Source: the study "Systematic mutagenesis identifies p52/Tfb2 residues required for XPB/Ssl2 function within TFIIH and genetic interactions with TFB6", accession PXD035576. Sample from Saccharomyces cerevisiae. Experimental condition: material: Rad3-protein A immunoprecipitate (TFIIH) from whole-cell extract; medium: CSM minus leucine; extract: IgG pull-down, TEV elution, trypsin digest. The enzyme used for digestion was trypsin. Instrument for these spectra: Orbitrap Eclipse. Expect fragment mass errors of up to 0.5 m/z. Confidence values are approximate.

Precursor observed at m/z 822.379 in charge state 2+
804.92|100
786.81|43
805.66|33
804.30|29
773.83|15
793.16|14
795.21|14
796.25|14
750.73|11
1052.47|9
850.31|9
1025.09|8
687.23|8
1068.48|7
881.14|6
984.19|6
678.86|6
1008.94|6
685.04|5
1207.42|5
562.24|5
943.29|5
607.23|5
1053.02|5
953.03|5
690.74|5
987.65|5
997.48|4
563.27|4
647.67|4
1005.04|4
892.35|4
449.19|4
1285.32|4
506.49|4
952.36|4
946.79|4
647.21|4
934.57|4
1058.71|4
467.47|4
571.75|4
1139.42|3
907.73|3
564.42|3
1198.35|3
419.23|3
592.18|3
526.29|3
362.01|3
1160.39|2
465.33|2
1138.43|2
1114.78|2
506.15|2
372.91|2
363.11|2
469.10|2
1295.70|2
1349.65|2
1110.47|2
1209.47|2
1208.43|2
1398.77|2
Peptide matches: {"[Acetyl]-MWSSLFGWTSSNAK": 0.90}
Molecular formula: C75H106N18O22S
Monoisotopic mass: 1642.7450 Da
Explained intensity: 9%
Backbone bonds with an ion: 5 of 13
Taxon: Saccharomyces cerevisiae
Observed mass: 1642.743 Da
Matched peaks: 607.23: y6 | 647.21: b5 | 793.16: y7 | 850.31: y8 | 997.48: y9 | 1138.43: b9 | 1207.42: b10-H2O | 1208.43: b10-H2O isotope